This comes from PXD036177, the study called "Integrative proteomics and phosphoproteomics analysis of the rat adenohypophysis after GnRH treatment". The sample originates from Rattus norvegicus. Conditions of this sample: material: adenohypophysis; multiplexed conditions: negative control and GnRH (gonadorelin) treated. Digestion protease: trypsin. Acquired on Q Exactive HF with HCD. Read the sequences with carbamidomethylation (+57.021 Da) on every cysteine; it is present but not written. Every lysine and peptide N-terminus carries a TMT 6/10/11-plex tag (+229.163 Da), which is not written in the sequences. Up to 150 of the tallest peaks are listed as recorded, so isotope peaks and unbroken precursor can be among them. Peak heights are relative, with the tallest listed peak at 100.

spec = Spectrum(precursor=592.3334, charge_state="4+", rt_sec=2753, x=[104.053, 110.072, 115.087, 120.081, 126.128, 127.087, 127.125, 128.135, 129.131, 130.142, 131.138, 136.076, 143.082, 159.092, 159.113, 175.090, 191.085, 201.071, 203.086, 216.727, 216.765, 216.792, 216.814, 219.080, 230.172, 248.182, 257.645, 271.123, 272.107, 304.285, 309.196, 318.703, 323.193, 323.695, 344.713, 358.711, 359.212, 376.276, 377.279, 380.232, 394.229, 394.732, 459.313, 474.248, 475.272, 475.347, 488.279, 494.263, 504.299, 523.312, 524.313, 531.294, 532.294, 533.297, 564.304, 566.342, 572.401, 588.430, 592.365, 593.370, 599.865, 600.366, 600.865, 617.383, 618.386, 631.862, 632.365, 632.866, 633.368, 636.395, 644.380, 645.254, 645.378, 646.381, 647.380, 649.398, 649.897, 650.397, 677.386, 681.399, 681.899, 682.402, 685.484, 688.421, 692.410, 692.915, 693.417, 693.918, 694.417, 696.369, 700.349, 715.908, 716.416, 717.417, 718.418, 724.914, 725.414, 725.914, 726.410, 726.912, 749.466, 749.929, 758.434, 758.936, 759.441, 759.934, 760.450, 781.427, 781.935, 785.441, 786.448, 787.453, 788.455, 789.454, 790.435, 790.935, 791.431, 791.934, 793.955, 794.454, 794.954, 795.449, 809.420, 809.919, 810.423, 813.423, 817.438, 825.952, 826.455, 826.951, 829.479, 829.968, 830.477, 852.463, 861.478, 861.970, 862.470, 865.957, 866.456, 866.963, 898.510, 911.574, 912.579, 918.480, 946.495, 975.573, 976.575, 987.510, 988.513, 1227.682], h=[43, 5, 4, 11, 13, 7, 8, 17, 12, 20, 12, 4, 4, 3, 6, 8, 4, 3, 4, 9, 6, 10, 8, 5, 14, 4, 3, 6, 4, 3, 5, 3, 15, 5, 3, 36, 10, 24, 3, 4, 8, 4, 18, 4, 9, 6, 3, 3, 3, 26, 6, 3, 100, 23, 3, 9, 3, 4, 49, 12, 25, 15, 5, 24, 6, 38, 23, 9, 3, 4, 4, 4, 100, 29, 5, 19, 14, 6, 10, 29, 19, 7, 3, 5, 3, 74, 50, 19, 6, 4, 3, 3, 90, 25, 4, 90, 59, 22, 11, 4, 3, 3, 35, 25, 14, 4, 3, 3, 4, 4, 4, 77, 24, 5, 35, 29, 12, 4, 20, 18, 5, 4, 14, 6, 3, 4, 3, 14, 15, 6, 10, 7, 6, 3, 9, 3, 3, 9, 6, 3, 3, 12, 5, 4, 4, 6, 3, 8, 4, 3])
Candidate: SGTGIAAMSVMRPELIM[+15.9949]K
How sure: 99%
Close rivals: none in contention
PTMs: oxidation on M17; Molecular formula: C96[13C]8H182N24[15N]2O29S3; Calculated mass: 2365.2937 Da; Cleavages seen: 14 of 17; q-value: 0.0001; Protein: V-type proton ATPase 16 kDa proteolipid subunit c (Atp6v0c, P63081)
Annotation:
ion	m/z
y1	376.28
y2	523.31
y3	636.40
y3++	318.70
y6	975.57
y7++	566.34
y8++	631.86
y9++	681.40
y10++	724.91
y11++	790.44
y12++	825.95
y13++	861.48
b3	475.27
b4	532.29
b5	645.38
b6	716.42
b7	787.45
b12++	696.37
b14++	809.42
b15++	865.96
y2-CH4SO	459.31
y3-CH4SO	572.40
y3-H2O	618.39
y4-CH4SO	685.48
y6-CH4SO	911.57
y8-CH4SO++	599.87
y9-CH4SO++	649.40
y10-CH4SO++	692.92
y10-H2O++	715.91
y11-CH4SO++	758.43
y11-H2O++	781.43
y12-CH4SO++	793.96
y12-NH3++	817.44
y13-H2O++	852.46
b9-H2O	987.51
a4	504.30
a5	617.38
a6	688.42
int AA-CO	115.09
int AA	143.08
int AM-CO	175.09
int MS-CO	191.09
int MS-H2O	201.07
int AM	203.09
int MS	219.08
int SVMR	474.25
imm. M	104.05
cleaved tag	230.17
reporter	126.13
reporter	127.13
reporter	128.14
reporter	129.13
reporter	130.14
reporter	131.14
y1 isotope	377.28
y2 isotope	524.31
b4 isotope	533.30
y8-CH4SO++ isotope	600.37
y8-CH4SO++ 2nd isotope	600.87
y8++ isotope	632.37
y8++ 2nd isotope	632.87
y8++ 3rd isotope	633.37
b5 isotope	646.38
b5 2nd isotope	647.38
y9-CH4SO++ isotope	649.90
y9-CH4SO++ 2nd isotope	650.40
y9++ isotope	681.90
y9++ 2nd isotope	682.40
y10-CH4SO++ isotope	693.42
y10-CH4SO++ 2nd isotope	693.92
y10-CH4SO++ 3rd isotope	694.42
b6 isotope	717.42
b6 2nd isotope	718.42
y10++ isotope	725.41
y10++ 2nd isotope	725.91
y10++ 3rd isotope	726.41
y11-CH4SO++ isotope	758.94
y11-CH4SO++ 2nd isotope	759.44
y11-H2O++ isotope	781.94
b7 isotope	788.46
b7 2nd isotope	789.45
y11++ isotope	790.94
y11++ 2nd isotope	791.43
y11++ 3rd isotope	791.93
y12-CH4SO++ isotope	794.45
y12-CH4SO++ 2nd isotope	794.95
y12-CH4SO++ 3rd isotope	795.45
b14++ isotope	809.92
b14++ 2nd isotope	810.42
y12++ isotope	826.46
y12++ 2nd isotope	826.95
b15++ isotope	866.46
b15++ 2nd isotope	866.96
y6-CH4SO isotope	912.58
y6 isotope	976.58
b9-H2O isotope	988.51